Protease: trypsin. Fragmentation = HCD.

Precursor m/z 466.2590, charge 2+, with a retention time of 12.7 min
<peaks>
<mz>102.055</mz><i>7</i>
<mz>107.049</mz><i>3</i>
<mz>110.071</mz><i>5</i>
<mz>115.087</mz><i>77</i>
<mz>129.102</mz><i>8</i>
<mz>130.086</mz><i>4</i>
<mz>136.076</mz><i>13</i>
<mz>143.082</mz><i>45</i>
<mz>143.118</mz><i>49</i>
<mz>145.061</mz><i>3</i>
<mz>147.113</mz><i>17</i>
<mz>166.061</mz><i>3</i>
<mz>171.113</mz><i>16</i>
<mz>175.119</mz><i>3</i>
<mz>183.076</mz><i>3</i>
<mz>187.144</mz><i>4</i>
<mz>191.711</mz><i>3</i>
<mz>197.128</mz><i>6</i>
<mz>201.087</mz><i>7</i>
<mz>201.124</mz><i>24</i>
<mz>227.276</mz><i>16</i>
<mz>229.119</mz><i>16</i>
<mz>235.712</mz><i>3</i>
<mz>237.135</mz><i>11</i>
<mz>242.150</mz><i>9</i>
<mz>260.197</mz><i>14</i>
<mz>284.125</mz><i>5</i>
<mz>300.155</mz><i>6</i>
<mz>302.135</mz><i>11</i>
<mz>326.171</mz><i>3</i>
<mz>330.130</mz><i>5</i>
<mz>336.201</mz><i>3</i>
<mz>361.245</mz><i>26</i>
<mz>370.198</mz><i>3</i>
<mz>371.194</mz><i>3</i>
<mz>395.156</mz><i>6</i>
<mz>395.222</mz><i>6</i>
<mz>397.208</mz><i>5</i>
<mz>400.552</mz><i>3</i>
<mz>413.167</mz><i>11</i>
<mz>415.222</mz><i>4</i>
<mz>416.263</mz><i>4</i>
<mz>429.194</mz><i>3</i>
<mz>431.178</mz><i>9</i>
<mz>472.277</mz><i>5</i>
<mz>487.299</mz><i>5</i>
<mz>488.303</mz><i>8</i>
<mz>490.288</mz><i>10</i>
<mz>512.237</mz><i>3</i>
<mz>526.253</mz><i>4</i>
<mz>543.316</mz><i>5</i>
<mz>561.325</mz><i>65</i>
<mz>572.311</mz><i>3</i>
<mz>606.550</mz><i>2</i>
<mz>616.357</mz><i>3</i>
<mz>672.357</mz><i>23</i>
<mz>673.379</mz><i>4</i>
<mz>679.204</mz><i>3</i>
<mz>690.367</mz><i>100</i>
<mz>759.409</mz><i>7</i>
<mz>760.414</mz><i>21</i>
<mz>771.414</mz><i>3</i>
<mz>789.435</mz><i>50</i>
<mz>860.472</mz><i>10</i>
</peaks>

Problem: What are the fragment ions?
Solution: 147.11: y1 | 260.20: y2 | 361.25: y3 | 490.29: y4 | 561.33: y5 | 690.37: y6 | 789.44: y7 | 395.22: y7++ | 860.47: y8 | 143.08: b2 | 242.15: b3 | 371.19: b4 | 129.10: y1-H2O | 130.09: y1-NH3 | 472.28: y4-H2O | 237.14: y4-NH3++ | 543.32: y5-H2O | 672.36: y6-H2O | 115.09: a2 | 143.12: int. AV-CO | 171.11: int. AV | 183.08: int. EA-H2O | 201.09: int. EA | 201.12: int. VE-CO | 229.12: int. VE | 284.13: int. AET-H2O | 300.16: int. AVE | 302.14: int. AET | 330.13: int. EAE | 415.22: int. AETL | 431.18: int. EAET | 102.06: E immonium

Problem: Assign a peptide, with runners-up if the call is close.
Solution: AAVEAETLK
P(correct): 0.99

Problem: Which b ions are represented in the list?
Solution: b2, b3 and b4.

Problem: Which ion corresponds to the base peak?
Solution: Ion y6 is the peak at m/z 690.367: the last 6 residues (EAETLK), charge 1+.

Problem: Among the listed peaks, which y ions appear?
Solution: y1, y2, y3, y4, y5, y6, y7 and y8.

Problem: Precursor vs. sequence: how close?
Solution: Expected m/z 466.2584; deviation +1.3 ppm.